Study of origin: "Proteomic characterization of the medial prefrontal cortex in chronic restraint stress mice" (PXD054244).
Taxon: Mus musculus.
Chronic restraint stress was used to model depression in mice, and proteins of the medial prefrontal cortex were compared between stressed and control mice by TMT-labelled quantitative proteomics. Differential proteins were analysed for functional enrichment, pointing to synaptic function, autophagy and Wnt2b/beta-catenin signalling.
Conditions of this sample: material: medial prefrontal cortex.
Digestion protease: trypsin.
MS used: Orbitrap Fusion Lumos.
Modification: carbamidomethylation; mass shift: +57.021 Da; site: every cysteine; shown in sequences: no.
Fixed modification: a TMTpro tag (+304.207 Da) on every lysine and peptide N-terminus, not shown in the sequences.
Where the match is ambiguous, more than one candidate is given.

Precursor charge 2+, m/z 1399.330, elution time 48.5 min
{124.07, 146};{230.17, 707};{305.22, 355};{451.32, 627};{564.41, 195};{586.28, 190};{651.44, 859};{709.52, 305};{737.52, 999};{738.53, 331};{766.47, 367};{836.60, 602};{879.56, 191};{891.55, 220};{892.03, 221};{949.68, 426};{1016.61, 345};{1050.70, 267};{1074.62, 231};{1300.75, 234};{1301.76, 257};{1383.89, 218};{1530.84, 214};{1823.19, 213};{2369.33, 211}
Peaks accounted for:
- y1, 451.32
- y2, 564.41
- y3, 651.44
- y4, 766.47
- y5, 879.56
- y6, 1016.61
- y9, 1300.75
- b1, 737.52
- b2, 836.60
- b3, 949.68
- b4, 1050.70
- a1, 709.52
- cleaved tag, 305.22
- y9 M+1, 1301.76
Proposed sequence: KVITAFNDGLNHLDSLK (confidence 99%)
Monoisotopic mass: 2796.6319 Da
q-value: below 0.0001
Precursor neutral mass: 2796.645 Da